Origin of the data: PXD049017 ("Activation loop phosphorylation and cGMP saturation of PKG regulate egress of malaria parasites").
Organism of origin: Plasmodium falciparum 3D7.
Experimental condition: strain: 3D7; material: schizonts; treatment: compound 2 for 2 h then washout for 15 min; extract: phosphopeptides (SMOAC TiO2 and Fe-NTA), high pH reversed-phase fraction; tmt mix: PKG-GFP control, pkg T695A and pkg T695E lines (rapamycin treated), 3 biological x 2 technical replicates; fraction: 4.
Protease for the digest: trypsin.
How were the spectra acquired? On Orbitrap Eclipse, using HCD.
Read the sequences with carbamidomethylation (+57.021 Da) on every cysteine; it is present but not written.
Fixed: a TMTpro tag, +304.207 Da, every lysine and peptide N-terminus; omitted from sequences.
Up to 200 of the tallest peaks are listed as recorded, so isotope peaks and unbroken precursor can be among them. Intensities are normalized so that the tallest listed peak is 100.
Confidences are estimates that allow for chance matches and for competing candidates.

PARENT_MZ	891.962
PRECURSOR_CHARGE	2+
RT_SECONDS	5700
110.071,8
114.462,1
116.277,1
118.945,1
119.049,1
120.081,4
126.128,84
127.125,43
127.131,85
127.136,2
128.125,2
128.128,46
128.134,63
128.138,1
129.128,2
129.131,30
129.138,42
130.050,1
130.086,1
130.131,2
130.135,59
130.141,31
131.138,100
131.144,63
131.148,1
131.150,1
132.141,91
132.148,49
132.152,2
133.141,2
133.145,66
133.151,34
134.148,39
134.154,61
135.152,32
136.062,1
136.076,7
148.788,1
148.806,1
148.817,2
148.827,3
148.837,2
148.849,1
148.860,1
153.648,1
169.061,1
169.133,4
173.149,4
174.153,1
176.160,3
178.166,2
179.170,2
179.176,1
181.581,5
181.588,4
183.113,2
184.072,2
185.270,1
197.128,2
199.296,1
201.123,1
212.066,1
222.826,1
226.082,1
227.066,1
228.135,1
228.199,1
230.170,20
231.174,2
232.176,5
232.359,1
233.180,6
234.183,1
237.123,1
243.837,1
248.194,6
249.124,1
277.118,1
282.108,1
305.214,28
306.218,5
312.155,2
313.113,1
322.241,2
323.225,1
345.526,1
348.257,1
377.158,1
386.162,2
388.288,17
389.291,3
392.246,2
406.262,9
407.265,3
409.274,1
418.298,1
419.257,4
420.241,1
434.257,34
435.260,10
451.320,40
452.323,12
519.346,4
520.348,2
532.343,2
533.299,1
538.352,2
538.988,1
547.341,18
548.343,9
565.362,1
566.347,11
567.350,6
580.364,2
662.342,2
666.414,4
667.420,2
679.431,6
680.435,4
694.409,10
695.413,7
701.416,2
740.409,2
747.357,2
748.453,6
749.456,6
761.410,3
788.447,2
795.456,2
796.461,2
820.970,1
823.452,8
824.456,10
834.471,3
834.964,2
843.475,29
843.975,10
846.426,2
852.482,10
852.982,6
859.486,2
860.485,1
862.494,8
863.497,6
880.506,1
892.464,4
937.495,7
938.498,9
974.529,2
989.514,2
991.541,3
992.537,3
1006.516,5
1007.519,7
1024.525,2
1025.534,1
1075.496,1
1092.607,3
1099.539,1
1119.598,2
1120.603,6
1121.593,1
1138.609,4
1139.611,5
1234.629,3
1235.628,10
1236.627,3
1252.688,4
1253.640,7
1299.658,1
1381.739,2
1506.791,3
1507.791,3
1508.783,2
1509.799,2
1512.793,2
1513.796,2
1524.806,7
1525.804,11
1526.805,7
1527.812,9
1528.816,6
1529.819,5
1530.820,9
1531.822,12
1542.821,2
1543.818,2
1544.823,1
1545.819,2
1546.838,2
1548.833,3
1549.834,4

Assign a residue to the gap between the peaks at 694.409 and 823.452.
The peaks are 129.043 apart, matching glutamate (E) with residue mass 129.043.

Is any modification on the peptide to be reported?
Yes, the peptide is modified: phosphorylation on S6.

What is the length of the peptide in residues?
The peptide is 9 residues long.

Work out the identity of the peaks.
451.320 → y1+
566.347 → y2+
679.431 → y3+
846.426 → y4+
434.257 → b1+
547.341 → b2+
694.409 → b3+
823.452 → b4+
937.495 → b5+
748.453 → y4-H3PO4+
862.494 → y5-H3PO4+
991.541 → y6-H3PO4+
1138.609 → y7-H3PO4+
1006.516 → b6-H3PO4+
1119.598 → b7-H3PO4+
1234.629 → b8-H3PO4+
406.262 → a1+
519.346 → a2+
666.414 → a3+
795.456 → a4+
120.081 → F immonium
305.214 → intact tag
126.128 → reporter
127.125 → reporter
127.131 → reporter
127.136 → reporter
128.125 → reporter
128.128 → reporter
128.134 → reporter
128.138 → reporter
129.128 → reporter
129.131 → reporter
129.138 → reporter
130.131 → reporter
130.135 → reporter
130.141 → reporter
131.138 → reporter
131.144 → reporter
131.148 → reporter
131.150 → reporter
132.141 → reporter
132.148 → reporter
132.152 → reporter
133.141 → reporter
133.145 → reporter
133.151 → reporter
134.148 → reporter
134.154 → reporter
135.152 → reporter
306.218 → intact tag isotope
407.265 → a1+ isotope
435.260 → b1+ isotope
452.323 → y1+ isotope
520.348 → a2+ isotope
548.343 → b2+ isotope
567.350 → y2+ isotope
667.420 → a3+ isotope
680.435 → y3+ isotope
695.413 → b3+ isotope
796.461 → a4+ isotope
863.497 → y5-H3PO4+ isotope
992.537 → y6-H3PO4+ isotope
1139.611 → y7-H3PO4+ isotope

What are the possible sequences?
ELFENS(+79.97)IDK
P(correct): 99%
Next best: -

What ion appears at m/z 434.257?
It is b1+ at m/z 434.257: the first residue (E), charge 1+.

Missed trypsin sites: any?
No.